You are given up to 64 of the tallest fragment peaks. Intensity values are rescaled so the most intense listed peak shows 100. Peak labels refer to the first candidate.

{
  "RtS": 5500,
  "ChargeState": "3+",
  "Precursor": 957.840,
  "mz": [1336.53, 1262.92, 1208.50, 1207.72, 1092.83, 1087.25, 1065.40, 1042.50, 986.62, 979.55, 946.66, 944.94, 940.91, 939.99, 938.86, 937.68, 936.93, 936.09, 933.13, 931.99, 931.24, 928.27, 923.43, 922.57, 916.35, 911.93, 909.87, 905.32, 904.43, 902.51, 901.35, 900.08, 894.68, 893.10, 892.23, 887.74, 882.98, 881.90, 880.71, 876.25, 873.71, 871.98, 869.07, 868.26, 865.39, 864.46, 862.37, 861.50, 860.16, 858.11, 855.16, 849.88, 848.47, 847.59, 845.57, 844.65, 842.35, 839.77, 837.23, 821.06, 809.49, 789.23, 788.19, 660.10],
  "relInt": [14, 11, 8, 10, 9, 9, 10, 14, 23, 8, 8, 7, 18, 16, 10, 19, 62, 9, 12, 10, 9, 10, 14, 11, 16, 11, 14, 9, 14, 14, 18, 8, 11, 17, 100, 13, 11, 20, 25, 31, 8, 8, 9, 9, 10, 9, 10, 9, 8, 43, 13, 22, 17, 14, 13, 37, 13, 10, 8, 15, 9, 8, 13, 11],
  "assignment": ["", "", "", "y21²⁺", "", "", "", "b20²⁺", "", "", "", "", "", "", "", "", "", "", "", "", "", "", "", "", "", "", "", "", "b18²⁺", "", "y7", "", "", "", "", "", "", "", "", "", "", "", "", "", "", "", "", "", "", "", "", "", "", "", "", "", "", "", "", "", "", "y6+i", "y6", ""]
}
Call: LGSLSPGVLDGLSQLQELYLQNND[Carbamidomethyl]LK
Confidence: less likely

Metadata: The peptides result from digestion with trypsin. Fragmented by CID. Fragment masses are of low resolution, good to about 0.5 m/z.